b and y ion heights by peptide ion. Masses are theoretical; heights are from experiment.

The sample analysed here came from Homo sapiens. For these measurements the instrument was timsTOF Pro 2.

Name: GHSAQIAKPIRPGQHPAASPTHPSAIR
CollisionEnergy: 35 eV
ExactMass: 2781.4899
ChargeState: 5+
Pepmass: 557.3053
mz: [272.166, 282.120, 353.157, 359.240, 391.219, 439.746, 446.272, 481.215, 483.262, 543.325, 594.299, 602.825, 665.337, 680.384, 721.405, 781.432, 789.934, 793.432, 878.484, 965.516, 995.540, 1036.553, 1107.591, 1151.648, 1294.712, 1304.696]
i: [432, 391, 283, 270, 450, 585, 243, 288, 225, 999, 279, 306, 203, 387, 410, 500, 360, 288, 414, 454, 378, 103, 216, 103, 234, 234]
ann: ["y5(2+)", "b3", "b4", "y3", "y7(2+)", "y8(2+)", "y4", "b5", "y9(2+)", "y5", "b6", "y12(2+)", "b7", "y6", "b14(2+)", "y7", "b15(2+)", "b8", "y8", "y9", "y19(2+)", "y10", "y11", "y22(2+)", "y25(2+)", "b26(2+)"]

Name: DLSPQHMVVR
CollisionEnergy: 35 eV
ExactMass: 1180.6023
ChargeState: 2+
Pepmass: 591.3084
mz: [229.118, 316.150, 373.256, 504.296, 641.355, 769.414, 809.361, 866.466, 908.429, 953.499]
i: [809, 999, 647, 970, 580, 409, 238, 752, 542, 504]
ann: ["b2", "b3", "y3", "y4", "y5", "y6", "b7", "y7", "b8", "y8"]

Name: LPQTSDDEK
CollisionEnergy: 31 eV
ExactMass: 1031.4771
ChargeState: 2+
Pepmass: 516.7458
mz: [276.155, 506.209, 593.241, 642.309, 694.289, 822.348, 919.400]
i: [679, 839, 579, 814, 900, 999, 679]
ann: ["y2", "y4", "y5", "b6", "y6", "y7", "y8"]

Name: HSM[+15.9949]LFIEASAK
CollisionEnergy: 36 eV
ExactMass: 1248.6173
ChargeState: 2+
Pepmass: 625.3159
mz: [225.098, 618.346, 632.286, 745.370, 765.414, 874.413, 878.498, 945.450, 1025.534, 1032.482, 1112.566]
i: [806, 586, 477, 999, 641, 678, 321, 293, 293, 339, 532]
ann: ["b2", "y6", "b5", "b6", "y7", "b7", "y8", "b8", "y9", "b9", "y10"]

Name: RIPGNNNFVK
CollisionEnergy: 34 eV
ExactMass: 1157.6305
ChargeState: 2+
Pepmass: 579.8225
mz: [270.192, 393.250, 507.293, 538.310, 621.336, 652.353, 766.395, 889.453, 913.464, 1002.537, 1012.532]
i: [548, 603, 673, 451, 139, 375, 881, 444, 999, 354, 298]
ann: ["b2", "y3", "y4", "b5", "y5", "b6", "b7", "y8", "b8", "y9", "b9"]